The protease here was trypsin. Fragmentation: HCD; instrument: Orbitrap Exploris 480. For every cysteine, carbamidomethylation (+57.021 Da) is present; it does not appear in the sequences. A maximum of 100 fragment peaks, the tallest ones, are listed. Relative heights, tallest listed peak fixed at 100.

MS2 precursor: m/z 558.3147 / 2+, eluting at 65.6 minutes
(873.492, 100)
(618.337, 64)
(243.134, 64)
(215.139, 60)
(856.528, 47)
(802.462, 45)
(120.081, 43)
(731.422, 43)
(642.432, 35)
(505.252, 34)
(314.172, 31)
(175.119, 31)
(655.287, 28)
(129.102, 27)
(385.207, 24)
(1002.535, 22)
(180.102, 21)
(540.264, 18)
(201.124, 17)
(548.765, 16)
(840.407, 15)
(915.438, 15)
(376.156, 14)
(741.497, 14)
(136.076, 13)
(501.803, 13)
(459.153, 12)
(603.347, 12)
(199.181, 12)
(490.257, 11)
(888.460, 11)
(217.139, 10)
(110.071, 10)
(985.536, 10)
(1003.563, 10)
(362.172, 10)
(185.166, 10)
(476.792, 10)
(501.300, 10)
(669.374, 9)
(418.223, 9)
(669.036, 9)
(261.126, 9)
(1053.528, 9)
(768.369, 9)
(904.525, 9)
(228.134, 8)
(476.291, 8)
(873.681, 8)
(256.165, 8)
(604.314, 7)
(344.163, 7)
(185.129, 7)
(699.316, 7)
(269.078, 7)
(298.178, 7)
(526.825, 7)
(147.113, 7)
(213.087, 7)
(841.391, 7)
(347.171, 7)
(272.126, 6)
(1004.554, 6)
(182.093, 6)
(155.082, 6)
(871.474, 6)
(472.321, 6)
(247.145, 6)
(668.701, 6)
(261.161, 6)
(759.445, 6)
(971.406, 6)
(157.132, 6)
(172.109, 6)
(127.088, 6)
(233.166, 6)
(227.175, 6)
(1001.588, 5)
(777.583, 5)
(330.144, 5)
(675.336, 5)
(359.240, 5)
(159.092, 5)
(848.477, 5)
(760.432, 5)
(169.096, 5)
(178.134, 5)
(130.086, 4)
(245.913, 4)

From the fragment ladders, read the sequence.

The precursor sits at m/z 558.3147 with charge 2+, so the neutral mass is 1114.615 Da.

The y-ion series, read from the C-terminus, with a start of 19.018 (water plus a proton):
y1 175.119: +156.101 = R
y3 418.223: +243.104 = tentatively D + K, or D + Q, or E + N, or G + W, order unknown
y4 505.252: +87.029 = S
y5 618.337: +113.085 = L/I
y6 731.422: +113.085 = L/I
y7 802.462: +71.040 = A
y8 873.492: +71.030 = A
y9 1002.535: +129.043 = E
Between the last y ion and the whole peptide (MH+): 113.09 = L/I

For the b series, read from the N-terminus and start from a proton (1.007):
b2 243.134: +242.127 = tentatively E + L/I, or K + N, order unknown
b3 314.172: +71.038 = A
b4 385.207: +71.035 = A

These singly charged ions give only part of the sequence: LEAALLS[243.104]R. Read L as L or I.

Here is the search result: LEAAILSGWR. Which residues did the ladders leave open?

243.104 Da is GW, whose residues add up to 243.101.
The peptide's calculated mass is 1114.613 Da.

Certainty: almost certain, 99%
Peak annotations:
ion	m/z
y1	175.119
y3	418.223
y4	505.252
y5	618.337
y6	731.422
y7	802.462
y8	873.492
y9	1002.535
b2	243.134
b3	314.172
b4	385.207
a2	215.139
AI-CO internal	157.132
AI internal	185.129
IL-CO internal	199.181
LS internal	201.124
IL internal	227.175
AAI internal	256.165
EAA internal	272.126
imm. W	159.092